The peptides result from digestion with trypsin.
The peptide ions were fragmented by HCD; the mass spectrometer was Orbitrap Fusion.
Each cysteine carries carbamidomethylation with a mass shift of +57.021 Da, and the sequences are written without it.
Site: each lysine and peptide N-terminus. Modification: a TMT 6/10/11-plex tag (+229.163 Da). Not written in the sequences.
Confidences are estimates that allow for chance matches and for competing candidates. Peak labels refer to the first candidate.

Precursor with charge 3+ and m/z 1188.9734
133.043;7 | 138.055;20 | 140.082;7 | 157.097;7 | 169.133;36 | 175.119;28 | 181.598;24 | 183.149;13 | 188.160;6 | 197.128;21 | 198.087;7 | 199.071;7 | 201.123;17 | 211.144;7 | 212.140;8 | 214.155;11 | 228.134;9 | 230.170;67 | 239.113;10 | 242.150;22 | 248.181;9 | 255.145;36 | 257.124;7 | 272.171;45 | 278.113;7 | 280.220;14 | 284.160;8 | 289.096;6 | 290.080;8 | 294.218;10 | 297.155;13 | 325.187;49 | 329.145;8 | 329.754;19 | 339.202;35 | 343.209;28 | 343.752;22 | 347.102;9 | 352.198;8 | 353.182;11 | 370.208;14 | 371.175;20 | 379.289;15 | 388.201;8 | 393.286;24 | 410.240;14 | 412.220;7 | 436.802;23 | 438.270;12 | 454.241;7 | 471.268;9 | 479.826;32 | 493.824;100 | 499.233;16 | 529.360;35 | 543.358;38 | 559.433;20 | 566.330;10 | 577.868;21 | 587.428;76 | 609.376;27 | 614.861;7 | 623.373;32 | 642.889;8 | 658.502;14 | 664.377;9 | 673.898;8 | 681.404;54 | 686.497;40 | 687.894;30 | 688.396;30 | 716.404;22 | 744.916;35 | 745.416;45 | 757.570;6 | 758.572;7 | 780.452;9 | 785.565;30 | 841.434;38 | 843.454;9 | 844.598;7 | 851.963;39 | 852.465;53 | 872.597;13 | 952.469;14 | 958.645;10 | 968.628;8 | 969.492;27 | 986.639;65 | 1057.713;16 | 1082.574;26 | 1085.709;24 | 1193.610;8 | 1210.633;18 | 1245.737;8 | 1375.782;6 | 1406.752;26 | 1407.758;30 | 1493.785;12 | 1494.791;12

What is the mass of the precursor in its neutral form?
The calculation (m/z − 1.00728) × 3 returns 3563.898 Da.

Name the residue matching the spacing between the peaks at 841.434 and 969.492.
The spacing of 128.058 matches glutamine (Q), whose residue mass is 128.059.

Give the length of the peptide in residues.
The peptide has 28 residues.

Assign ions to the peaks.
{"y1 +R": 175.119, "y2 +P": 272.171, "y3 +A": 343.209, "y4 +Q": 471.268, "y6 +PL": 681.404, "y7 +C": 841.434, "y8 +Q": 969.492, "y9 +L": 1082.574, "y10 +Q": 1210.633, "y12 +PV": 1406.752, "y13 +S": 1493.785, "b1 +K": 587.428, "b1 2+": 294.218, "b2 +V": 686.497, "b2 2+": 343.752, "b3 +V": 785.565, "b3 2+": 393.286, "b4 +S": 872.597, "b4 2+": 436.802, "b5 +N": 986.639, "b5 2+": 493.824, "b6 +V": 1085.709, "b6 2+": 543.358, "b7 +C": 1245.737, "b7 2+": 623.373, "b8 2+ +E": 687.894, "b9 2+ +G": 716.404, "b10 2+ +G": 744.916, "b12 2+ +VD": 851.963, "y2-NH3": 255.145, "y4-NH3": 454.241, "y6-NH3": 664.377, "y8-NH3": 952.469, "y10-NH3": 1193.610, "b5-H2O": 968.628, "b7-NH3 2+": 614.861, "b12-NH3 2+": 843.454, "a1": 559.433, "a2": 658.502, "a3": 757.570, "a4": 844.598, "a5": 958.645, "a6": 1057.713, "GV internal": 157.097, "PV-CO internal": 169.133, "PL-CO internal": 183.149, "PV internal": 197.128, "PL internal": 211.144, "LQ-CO internal": 214.155, "VQ internal": 228.134, "LQ internal": 242.150, "QQ internal": 257.124, "SPV internal": 284.160, "QC internal": 289.096, "CE internal": 290.080, "QAP internal": 297.155, "PVQ internal": 325.187, "GGVD internal": 329.145, "PLQ internal": 339.202, "CEG internal": 347.102, "LQQ internal": 370.208, "CPL internal": 371.175, "PLQA internal": 410.240, "QSPV internal": 412.220, "PVQL internal": 438.270, "LQCP internal": 499.233, "PVQLQ internal": 566.330, "imm C(cam)": 133.043, "tag ion": 230.170, "b8 2+ M+1": 688.396, "b10 2+ M+1": 745.416, "b12 2+ M+1": 852.465, "y12 M+1": 1407.758, "y13 M+1": 1494.791}

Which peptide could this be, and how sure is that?
KVVSNVCEGGVDLQQSPVQLQCPLQAPR
Estimated probability: 0.99
Lower-ranked matches: none in contention

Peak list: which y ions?
y1, y2, y3, y4, y6, y7, y8, y9, y10, y12 and y13.

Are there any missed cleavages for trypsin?
Yes, 1: after K1.

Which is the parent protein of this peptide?
Sortilin-related VPS10 domain containing receptor 2 (Sorcs2, D3ZW09), residues 759 to 786.

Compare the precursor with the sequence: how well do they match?
m/z (calc) = 1188.9725; error = +0.7 ppm.